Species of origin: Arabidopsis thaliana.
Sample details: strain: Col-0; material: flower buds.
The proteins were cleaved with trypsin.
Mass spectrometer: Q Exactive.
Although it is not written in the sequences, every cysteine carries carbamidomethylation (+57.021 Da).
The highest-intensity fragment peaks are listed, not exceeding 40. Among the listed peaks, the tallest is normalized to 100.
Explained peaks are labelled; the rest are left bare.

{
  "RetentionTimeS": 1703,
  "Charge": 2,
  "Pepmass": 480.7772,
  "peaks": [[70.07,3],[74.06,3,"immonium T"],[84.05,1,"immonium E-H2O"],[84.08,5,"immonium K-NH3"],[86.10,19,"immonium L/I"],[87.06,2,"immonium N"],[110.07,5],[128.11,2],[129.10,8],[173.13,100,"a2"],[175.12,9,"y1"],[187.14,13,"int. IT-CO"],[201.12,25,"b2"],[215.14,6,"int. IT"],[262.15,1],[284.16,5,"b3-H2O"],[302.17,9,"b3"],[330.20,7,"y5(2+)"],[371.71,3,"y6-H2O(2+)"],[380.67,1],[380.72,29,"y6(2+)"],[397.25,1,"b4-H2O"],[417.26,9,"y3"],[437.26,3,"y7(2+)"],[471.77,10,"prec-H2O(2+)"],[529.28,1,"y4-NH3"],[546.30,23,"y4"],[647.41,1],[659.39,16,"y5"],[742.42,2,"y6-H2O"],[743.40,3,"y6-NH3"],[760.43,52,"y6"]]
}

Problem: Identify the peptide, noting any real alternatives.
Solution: SITLENKR, 99%

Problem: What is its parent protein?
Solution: ABC transporter C family member 1 (ABCC1, Q9C8G9), residues 1483 to 1490; the same sequence is also encoded elsewhere (other genes: 1).

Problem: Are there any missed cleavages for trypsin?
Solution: The enzyme failed to cut after K7, giving a count of 1.